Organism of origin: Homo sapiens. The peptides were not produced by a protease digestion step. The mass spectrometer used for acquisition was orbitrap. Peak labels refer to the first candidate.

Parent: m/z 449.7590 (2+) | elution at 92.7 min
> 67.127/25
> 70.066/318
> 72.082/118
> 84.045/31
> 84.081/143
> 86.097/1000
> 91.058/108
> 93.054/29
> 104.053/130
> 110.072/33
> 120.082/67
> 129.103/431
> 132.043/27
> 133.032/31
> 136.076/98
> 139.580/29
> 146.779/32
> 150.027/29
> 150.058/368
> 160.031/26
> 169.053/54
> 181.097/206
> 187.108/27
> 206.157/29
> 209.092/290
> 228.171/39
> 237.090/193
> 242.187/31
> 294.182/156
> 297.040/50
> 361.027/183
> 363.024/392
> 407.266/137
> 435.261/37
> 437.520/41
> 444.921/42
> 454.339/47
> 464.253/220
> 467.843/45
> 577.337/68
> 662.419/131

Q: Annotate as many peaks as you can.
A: 150.058 [y1 +M], 237.090 [y2 +S], 464.253 [y4 +KV], 577.337 [y5 +L], 209.092 [b2 +(pyro)-QP], 435.261 [b4 +LL], 662.419 [b6 +KV], 84.045 [a1], 181.097 [a2], 294.182 [a3], 407.266 [a4], 187.108 [int VS], 228.171 [int KV], 242.187 [int LK], 454.339 [int LLKV], 70.066 [imm P], 72.082 [imm V], 84.081 [imm K-NH3], 86.097 [imm L/I], 104.053 [imm M]

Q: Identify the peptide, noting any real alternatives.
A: (pyro)-QPLLKVSM, probability 99%

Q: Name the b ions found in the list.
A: b2, b4 and b6.